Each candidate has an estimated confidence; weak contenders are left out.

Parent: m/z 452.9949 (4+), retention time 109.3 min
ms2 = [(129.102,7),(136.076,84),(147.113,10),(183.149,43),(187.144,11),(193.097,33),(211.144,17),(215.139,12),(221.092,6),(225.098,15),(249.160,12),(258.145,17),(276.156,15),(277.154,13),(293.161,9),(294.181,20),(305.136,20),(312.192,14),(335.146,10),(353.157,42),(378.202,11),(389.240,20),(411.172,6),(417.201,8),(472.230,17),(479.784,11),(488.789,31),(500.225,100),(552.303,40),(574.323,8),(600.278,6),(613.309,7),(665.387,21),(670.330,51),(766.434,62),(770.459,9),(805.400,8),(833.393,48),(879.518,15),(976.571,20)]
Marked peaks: 147.113: y1 +K, 276.156: y2 +E, 389.240: y3 +L, 552.303: y4 +Y, 665.387: y5 +L, 766.434: y6 +T, 879.518: y7 +I, 976.571: y8 +P, 488.789: y8 2+, 225.098: b2 +HS, 353.157: b3 +Q, 500.225: b4 +F, 613.309: b5 +L, 670.330: b6 +G, 833.393: b7 +Y, 417.201: b7 2+, 129.102: y1-H2O, 258.145: y2-H2O, 479.784: y8-H2O 2+, 335.146: b3-H2O, 472.230: a4, 805.400: a7, 183.149: int(PI-CO), 187.144: int(IT-CO), 193.097: int(GY-CO), 211.144: int(PI), 215.139: int(IT), 221.092: int(GY), 249.160: int(LY-CO), 277.154: int(LY), 294.181: int(PIT-H2O), 312.192: int(PIT), 378.202: int(TLY), 136.076: imm Y
Leading candidate: HSQFLGYPITLYLEK
Estimated probability: 50%
Other candidates: HSQFIGYPITLYLEK [50%]
Precursor neutral mass: 1807.950 Da

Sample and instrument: The sample was sourced from Homo sapiens. Experimental condition: strain: A549; material: cells; treatment: TNF-alpha; extract: diGly ubiquitin remnant enrichment, SCX fractionation; method: SILAC labelling; fraction: 3. Protease: trypsin. Fragmentation: HCD.